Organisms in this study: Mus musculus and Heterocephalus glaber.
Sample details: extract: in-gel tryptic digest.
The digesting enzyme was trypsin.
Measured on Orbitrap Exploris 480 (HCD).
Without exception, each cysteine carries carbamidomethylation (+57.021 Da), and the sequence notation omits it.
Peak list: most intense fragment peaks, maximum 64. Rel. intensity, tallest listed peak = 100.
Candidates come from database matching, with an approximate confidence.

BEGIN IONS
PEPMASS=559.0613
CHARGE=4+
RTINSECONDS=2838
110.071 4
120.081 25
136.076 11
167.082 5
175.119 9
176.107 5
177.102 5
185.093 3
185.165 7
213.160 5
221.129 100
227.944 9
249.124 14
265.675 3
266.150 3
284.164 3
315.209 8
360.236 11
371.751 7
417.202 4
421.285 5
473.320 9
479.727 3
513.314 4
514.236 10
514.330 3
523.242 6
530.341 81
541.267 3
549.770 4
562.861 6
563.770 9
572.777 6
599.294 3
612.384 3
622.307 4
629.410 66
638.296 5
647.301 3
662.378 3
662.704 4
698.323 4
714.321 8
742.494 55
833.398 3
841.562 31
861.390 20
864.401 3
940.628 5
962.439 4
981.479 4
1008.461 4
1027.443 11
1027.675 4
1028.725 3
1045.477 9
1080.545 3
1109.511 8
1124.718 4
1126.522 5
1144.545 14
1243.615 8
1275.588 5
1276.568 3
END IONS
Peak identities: [(110.07, "immonium H"), (120.08, "immonium F"), (136.08, "immonium Y"), (167.08, "int. PS-18"), (175.12, "y1"), (185.09, "int. PS"), (185.17, "int. VL-28"), (213.16, "int. VL"), (221.13, "a2"), (249.12, "b2"), (265.68, "y5^2"), (266.15, "int. PSV-18"), (284.16, "int. PSV"), (315.21, "y6^2"), (360.24, "y3"), (371.75, "y7^2"), (421.29, "y8^2"), (473.32, "y4"), (513.31, "y5-17"), (530.34, "y5"), (562.86, "y11^2"), (612.38, "y6-17"), (629.41, "y6"), (638.30, "b11-18^2"), (647.30, "b11^2"), (742.49, "y7"), (841.56, "y8"), (940.63, "y9"), (962.44, "b8"), (1109.51, "b9"), (1124.72, "y11"), (1275.59, "b11-18"), (1276.57, "b11-17")]
Proposed sequence: TFYGLHQDFPSVVLVGLGKR
Chance of being right: 99%
Mods: none
Theoretical neutral mass: 2232.2055 Da
Mass error: +4.7 ppm
Explained intensity: 74%
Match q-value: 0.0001
From protein: Cytosol aminopeptidase (LAP3, G5APR2)
Taxon: Heterocephalus glaber
Neutral mass: 2232.216 Da
Order not shown by the fragments: T1-F2, Y3-D8, P10-S11, G18-K19